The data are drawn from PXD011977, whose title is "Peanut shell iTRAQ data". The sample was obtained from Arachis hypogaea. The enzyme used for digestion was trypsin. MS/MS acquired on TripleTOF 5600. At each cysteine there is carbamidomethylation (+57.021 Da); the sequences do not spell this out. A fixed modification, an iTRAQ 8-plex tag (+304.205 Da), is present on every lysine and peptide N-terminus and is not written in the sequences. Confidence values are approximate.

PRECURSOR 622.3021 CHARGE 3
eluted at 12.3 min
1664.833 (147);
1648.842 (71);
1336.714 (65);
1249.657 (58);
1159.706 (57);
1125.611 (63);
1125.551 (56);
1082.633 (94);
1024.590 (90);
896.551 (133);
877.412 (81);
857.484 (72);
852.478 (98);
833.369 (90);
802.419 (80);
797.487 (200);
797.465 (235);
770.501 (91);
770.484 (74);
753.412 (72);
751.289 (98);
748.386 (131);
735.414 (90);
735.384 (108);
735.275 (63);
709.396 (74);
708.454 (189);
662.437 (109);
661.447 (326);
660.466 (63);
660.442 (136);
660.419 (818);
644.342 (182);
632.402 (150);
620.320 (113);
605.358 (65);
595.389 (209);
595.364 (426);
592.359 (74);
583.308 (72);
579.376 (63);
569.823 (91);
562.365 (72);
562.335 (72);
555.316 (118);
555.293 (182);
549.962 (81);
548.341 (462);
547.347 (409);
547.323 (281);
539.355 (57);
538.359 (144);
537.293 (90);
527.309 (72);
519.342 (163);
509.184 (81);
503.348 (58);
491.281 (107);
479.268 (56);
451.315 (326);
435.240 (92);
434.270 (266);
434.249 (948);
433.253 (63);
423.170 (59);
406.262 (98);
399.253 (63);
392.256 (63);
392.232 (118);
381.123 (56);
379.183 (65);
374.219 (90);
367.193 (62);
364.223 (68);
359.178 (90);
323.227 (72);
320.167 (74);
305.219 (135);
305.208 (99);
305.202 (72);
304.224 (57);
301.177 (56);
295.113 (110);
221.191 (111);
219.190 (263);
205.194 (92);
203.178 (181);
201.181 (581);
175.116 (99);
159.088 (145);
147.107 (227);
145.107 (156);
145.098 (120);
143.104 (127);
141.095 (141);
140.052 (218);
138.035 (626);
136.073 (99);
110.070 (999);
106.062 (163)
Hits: {"EGEQEWGTPGSEVR": "strong"}
Modifications: only the fixed ones
Calculated monoisotopic mass: 1863.8906 Da
Precursor error: -3.3 ppm
Intensity explained: 12%
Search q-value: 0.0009
Residues the ladder does not order: G7-T8, P9-V13
Fragment matches: y1 at 175.116 | a1 at 406.262 | b1 at 434.249 | b2 at 491.281 | b3 at 620.320 | y6 at 644.342 | b4 at 748.386 | y8 at 802.419 | b5 at 877.412